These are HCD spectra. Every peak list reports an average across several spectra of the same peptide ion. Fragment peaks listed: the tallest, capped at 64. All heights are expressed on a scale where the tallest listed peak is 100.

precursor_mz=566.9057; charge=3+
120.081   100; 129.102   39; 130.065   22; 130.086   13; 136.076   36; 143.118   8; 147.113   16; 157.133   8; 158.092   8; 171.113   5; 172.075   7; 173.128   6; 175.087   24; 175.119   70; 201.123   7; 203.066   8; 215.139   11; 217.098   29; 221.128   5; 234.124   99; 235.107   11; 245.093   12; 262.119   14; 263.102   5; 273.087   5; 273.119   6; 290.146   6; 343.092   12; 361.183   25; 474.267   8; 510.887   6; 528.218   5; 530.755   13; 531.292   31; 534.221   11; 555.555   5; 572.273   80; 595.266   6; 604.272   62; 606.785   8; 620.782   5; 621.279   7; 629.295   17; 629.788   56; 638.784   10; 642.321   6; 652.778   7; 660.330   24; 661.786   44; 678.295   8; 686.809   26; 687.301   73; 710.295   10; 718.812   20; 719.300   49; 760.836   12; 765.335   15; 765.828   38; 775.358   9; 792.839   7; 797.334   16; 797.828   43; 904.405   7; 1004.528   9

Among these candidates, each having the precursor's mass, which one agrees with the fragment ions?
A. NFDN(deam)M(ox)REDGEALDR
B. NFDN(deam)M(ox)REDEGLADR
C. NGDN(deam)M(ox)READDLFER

Answer: B
Series b and y, matched ions: 12 for A, 14 for B and 3 for C.

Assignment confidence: 0.99
Peak assignments: imm F at 120.08 | int(GL-CO) at 143.12 | y1-NH3 at 158.09 | int(GL) at 171.11 | y1 at 175.12 | a2 at 234.12 | int(FD-CO) at 235.11 | b2-NH3 at 245.09 | b2 at 262.12 | int(FD) at 263.10 | y2-NH3 at 273.12 | y2 at 290.15 | y3 at 361.18 | y4 at 474.27 | y9++ at 530.76 | y5 at 531.29 | y10-CH4SO++ at 572.27 | y10-H2O++ at 595.27 | y10++ at 604.27 | y11-CH4SO++ at 629.79 | y6-H2O at 642.32 | y11-H2O++ at 652.78 | y6 at 660.33 | y11++ at 661.79 | y12-CH4SO++ at 687.30 | y12-H2O++ at 710.30 | y12++ at 719.30 | y13-CH4SO++ at 760.84 | y7 at 775.36 | y13++ at 792.84 | y8 at 904.41